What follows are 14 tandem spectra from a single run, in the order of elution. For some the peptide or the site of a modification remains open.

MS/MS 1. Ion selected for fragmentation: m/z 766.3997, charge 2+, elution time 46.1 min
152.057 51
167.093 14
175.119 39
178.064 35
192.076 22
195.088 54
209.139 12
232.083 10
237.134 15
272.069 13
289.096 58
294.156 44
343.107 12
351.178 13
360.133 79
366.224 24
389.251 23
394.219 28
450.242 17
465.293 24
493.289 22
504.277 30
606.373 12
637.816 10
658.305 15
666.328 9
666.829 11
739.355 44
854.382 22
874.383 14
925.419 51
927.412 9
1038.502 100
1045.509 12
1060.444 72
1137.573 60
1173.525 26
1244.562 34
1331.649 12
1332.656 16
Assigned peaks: y1 (175.12); int. GHV (294.16); a4 (366.22); b4 (394.22); a5 (465.29); b5 (493.29); b6 (606.37); y11++ (637.82); y12++ (666.33); y12++ isotope (666.83); y6 (739.36); y7 (854.38); y8 (925.42); y9 (1038.50); y10 (1137.57); y12 (1331.65); y12 isotope (1332.66)
Candidates: {"AKGHVLADQYAMAR at M+1": 0.99}
Mods: none
Source protein: Oxidoreductase probably involved in sulfite reduction (SPO2636, Q5LQ60)
Location: 83-96

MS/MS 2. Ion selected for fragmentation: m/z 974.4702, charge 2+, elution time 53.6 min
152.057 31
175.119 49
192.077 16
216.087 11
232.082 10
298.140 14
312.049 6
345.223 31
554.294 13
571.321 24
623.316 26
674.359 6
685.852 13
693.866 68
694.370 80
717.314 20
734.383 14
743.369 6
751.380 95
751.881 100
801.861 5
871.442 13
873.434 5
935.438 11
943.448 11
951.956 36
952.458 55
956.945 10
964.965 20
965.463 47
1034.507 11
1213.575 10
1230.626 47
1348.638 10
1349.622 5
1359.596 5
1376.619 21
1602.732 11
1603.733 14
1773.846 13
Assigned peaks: y1 (175.12); int. PEA (298.14); y3 (345.22); y5-NH3 (554.29); y5 (571.32); y11++ (693.87); y11++ isotope (694.37); b7 (717.31); y6 (734.38); y12++ (751.38); y12++ isotope (751.88); b14++ (801.86); y7 (871.44); precursor-H2O++ (964.97); precursor-NH3++ (965.46); y8 (1034.51); b11 (1213.58); y10 (1230.63); b12-NH3 (1359.60); b12 (1376.62); b14 (1602.73); b14 isotope (1603.73)
Candidates: {"TTGADDRPVYHYPEAVR at M+1": 0.99}
Mods: none
Source protein: Leucine--tRNA ligase (leuS, Q5LMY0)
Location: 586-602

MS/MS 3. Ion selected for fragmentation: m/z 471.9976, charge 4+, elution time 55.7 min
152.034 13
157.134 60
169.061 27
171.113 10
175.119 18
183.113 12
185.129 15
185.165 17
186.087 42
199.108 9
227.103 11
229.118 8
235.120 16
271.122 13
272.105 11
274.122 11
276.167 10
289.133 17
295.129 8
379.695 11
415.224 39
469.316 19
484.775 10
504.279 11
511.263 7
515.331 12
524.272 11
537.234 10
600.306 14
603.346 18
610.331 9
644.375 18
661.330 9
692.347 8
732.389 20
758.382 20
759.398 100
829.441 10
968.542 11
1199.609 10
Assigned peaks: b2-NH3 (169.06); b2 (186.09); y2 (295.13); y6++ (379.70); y4 (524.27); y11++ (600.31); y5 (661.33); y6 (758.38); y11 (1199.61)
Candidates: {"GQVLC[Carbamidomethyl]KPGSVTPHTKFE": 0.90}
Mods: carbamidomethylation on C5
Precursor error: +2.6 ppm
Source protein: Elongation factor Tu (tuf1, Q5LMR5)
Location: 287-303
Peptide ends: one end was not made by the enzyme

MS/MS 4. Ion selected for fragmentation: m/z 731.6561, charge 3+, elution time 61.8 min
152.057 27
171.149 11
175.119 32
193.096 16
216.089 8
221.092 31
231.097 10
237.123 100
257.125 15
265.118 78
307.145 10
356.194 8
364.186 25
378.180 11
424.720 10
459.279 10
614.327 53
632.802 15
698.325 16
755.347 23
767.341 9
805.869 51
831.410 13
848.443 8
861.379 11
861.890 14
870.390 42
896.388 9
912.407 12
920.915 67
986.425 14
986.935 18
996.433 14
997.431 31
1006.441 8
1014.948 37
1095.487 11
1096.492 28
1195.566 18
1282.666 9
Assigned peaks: y1 (175.12); a2 (193.10); b2 (221.09); int. TE (231.10); y7++ (424.72); y4 (459.28); y11++ (632.80); y12++ (698.33); y13++ (755.35); y14++ (805.87); y7-NH3 (831.41); y7 (848.44); y15-H2O++ (861.38); y15++ (870.39); y16-NH3++ (912.41); y16++ (920.92); y18-NH3++ (1006.44); y18++ (1014.95)
Candidates: {"YGMTETNMNTSNPYEGARR at M+1": 0.99}
Mods: none
Source protein: Long-chain-fatty-acid--CoA ligase, putative (SPOA0282, Q5LKU7)
Location: 300-318

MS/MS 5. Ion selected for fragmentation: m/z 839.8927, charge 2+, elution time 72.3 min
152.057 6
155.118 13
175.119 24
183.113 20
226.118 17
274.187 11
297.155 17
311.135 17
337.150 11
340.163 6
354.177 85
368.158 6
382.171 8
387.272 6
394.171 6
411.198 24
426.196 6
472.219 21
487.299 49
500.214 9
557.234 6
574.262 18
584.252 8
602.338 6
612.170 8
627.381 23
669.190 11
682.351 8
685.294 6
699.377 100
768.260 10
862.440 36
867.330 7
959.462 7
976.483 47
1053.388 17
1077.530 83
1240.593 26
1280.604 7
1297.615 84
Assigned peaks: y1 (175.12); y2 (274.19); int. N[Ammonia-loss]GVG (311.14); a5 (354.18); b5 (382.17); int. PDNV (426.20); y4 (487.30); y6-NH3 (682.35); b8-H2O (685.29); y6 (699.38); y7 (862.44); y8-NH3 (959.46); y8 (976.48); y9 (1077.53); y10 (1240.59); y11 (1297.62)
Candidates: {"GAN[Ammonia-loss]GVGYTNYPDNVVR": 0.70}

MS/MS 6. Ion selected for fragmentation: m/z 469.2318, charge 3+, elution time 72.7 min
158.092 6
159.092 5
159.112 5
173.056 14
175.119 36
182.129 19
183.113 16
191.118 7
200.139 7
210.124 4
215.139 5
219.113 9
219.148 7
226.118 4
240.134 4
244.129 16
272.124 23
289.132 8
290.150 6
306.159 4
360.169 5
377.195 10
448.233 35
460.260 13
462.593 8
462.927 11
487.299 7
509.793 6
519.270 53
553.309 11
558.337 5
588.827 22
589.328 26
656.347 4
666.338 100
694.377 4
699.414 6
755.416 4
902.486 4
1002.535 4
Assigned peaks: y1-NH3 (158.09); W immonium (159.09); y1 (175.12); y3-NH3++ (200.14); y6 (699.41)
Candidates: {"MDWSANPADKLR at M+2": 0.45}

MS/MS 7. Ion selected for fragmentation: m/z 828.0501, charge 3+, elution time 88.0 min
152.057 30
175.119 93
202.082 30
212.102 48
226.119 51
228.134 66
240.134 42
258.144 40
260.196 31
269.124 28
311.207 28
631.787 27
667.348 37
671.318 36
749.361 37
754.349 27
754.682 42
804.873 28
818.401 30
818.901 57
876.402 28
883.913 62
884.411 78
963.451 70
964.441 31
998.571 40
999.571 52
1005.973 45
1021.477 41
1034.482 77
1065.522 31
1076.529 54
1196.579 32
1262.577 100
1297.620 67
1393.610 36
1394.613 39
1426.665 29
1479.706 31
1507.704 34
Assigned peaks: y1 (175.12); b2 (202.08); int. PNG (269.12); y11++ (667.35); y13++ (804.87); y15++ (883.91); y15++ isotope (884.41); y17++ (1005.97); y18++ (1034.48)
Candidates: {"SNPNGPFGTC[Carbamidomethyl]DTNLLYRPEGDR at M+2": 0.85}
Mods: carbamidomethylation on C10
Source protein: FG-GAP repeat domain protein (SPO0859, Q5LV43)
Location: 167-188

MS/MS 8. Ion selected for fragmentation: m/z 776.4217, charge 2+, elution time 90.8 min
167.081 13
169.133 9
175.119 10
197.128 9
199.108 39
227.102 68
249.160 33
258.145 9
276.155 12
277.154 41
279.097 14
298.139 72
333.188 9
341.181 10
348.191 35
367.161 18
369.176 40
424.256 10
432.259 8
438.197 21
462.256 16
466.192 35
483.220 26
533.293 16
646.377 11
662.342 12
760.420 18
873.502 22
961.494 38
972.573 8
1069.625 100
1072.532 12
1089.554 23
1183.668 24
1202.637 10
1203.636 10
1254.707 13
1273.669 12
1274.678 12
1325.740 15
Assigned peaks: int. PV-CO (169.13); int. PV (197.13); a2 (199.11); b2 (227.10); y2-H2O (258.15); y2 (276.16); b3 (298.14); a4 (341.18); b4 (369.18); int. NPVL (424.26); y4 (462.26); b5-NH3 (466.19); b5 (483.22); y5 (533.29); y6 (646.38); y7 (760.42); y8 (873.50); y9 (972.57); y10 (1069.63); y11 (1183.67); y12 (1254.71); y13 (1325.74)
Candidates: {"PEAANPVLNLASVEK": 0.99}
Mods: none
Precursor error: -1.0 ppm
Source protein: Succinate dehydrogenase flavoprotein subunit (sdhA, Q5LXE8)
Location: 428-442
Peptide ends: one end was not made by the enzyme

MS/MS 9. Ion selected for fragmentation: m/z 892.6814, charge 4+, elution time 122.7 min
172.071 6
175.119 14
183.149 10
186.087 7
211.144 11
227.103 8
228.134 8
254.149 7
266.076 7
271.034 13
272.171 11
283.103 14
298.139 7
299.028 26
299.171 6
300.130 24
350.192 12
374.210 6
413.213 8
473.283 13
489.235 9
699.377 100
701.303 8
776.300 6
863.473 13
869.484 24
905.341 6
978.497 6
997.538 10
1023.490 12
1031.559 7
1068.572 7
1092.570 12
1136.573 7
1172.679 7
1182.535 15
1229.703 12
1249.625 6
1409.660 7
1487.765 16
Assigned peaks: y1 (175.12); int. PEA (298.14); int. QGI (299.17); y6++ (350.19); int. PLY (374.21); y4 (473.28); int. PLYD (489.24); y6 (699.38); y8 (869.48); y9 (997.54); y10 (1068.57); b11 (1182.54); b13 (1409.66)
Candidates: {"LFGPSTYTEADLNLPLYDGDDEAAQGIPEAVQR at M+2": 0.90}
Mods: none
Source protein: NADPH-dependent FMN reductase domain protein (SPO3573, Q5LMJ0)
Location: 29-61

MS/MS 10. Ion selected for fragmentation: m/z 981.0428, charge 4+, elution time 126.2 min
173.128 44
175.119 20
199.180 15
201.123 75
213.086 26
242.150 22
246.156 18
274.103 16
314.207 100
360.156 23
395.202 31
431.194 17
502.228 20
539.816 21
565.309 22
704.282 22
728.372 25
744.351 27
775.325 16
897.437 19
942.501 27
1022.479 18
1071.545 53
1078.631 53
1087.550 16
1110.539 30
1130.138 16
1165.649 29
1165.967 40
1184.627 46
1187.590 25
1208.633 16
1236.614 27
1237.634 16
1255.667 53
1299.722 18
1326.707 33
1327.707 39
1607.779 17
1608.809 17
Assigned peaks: a2 (173.13); b2 (201.12); b3 (314.21); int. AHVS (395.20); y10++ (539.82); y10 (1078.63); y21++ (1130.14); y24++ (1299.72)
Candidates: {"TVLIPAENEKDLPEIPDN[Deamidated]VKEGLTIIPVAHVSEVLK": 0.50}

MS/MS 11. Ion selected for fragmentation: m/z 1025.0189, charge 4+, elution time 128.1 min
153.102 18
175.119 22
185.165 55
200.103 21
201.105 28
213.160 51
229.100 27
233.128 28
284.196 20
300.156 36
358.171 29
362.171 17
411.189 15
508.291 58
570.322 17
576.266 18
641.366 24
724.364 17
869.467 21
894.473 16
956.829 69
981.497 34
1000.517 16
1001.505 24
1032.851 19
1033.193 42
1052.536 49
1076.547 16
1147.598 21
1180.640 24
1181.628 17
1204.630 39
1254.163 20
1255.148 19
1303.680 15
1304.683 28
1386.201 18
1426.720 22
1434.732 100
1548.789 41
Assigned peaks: y1 (175.12); a2 (185.17); int. AQ (200.10); int. MP-CO (201.11); b2 (213.16); int. MP (229.10); b3 (284.20); int. ALD (300.16); int. ASAQ (358.17); int. PYT (362.17); y4 (508.29); b6 (570.32); int. PYTVD (576.27); b7 (641.37); y6 (724.36); b9 (869.47); y8 (894.47); y26+++ (956.83); y9 (981.50); b10 (1000.52); y28+++ (1032.85); y28+++ isotope (1033.19); y10 (1052.54); y29+++ (1076.55); y11 (1180.64); y22++ (1204.63); y23++ (1254.16); y24++ (1304.68); y25++ (1386.20); y26++ (1434.73); y28++ (1548.79)
Candidates: {"LVASAQALDMPMPYTVDQIEAAKEETLKASGLTDAYVR at M+1": 0.90}
Mods: none
Source protein: Branched-chain-amino-acid aminotransferase (ilvE, Q5LX36)
Location: 59-96

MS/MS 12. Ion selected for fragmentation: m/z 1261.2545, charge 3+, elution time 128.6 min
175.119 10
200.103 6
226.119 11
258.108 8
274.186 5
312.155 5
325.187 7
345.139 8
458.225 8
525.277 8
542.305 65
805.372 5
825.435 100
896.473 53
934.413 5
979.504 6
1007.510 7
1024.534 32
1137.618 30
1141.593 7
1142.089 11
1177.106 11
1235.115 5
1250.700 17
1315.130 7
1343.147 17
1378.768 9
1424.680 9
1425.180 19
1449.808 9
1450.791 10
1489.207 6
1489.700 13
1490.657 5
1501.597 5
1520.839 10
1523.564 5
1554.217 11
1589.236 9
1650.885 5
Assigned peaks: -
Candidates: no peptide assigned

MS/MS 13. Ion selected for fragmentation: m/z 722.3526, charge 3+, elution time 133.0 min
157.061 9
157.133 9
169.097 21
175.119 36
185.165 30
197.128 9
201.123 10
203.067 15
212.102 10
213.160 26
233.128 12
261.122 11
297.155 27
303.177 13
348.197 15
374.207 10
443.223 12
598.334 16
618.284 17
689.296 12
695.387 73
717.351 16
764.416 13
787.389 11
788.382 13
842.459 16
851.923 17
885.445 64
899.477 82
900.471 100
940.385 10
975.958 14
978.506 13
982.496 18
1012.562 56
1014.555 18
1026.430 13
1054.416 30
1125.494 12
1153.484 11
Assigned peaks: -
Candidates: none found

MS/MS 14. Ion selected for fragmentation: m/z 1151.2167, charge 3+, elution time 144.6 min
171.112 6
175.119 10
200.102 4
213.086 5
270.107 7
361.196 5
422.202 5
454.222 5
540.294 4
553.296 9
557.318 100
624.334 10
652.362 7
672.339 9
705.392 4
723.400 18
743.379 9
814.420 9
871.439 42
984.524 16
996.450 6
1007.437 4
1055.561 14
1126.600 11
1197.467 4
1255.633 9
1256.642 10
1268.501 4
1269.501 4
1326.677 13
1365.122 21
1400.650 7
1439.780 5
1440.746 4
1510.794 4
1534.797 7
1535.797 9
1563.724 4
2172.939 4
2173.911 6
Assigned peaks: b2 (171.11); y1 (175.12); int. AQ (200.10); int. PD (213.09); int. GPD (270.11); y2 (361.20); y4-NH3 (540.29); y4 (557.32); b7 (652.36); y5 (672.34); b8-H2O (705.39); b8 (723.40); y6 (743.38); y7 (814.42); y8 (871.44); y9 (984.52); y10 (1055.56); y11 (1126.60); y12 (1255.63); y12 isotope (1256.64); y13 (1326.68); y26++ (1365.12); y27++ (1400.65); y15 (1510.79)
Candidates: {"VAVGPDLAPFYSDDDSAAQALAEAALGAADPVWR plus a sodium ion in place of a proton (+21.982 Da), site not determined": 0.90}
Source protein: Cytosol aminopeptidase family protein (SPO3717, Q5LM47)
Location: 344-377

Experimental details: Species listed for the study: Alteromonas macleodii and Ruegeria pomeroyi DSS-3. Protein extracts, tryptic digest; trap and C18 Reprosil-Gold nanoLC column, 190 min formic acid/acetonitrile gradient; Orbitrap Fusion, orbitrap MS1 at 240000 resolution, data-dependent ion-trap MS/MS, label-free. Experimental condition: strain: DSS-3; material: cells; medium: glucose + acetate. The peptides come from proteins digested with trypsin. Instrument of acquisition: Orbitrap Fusion.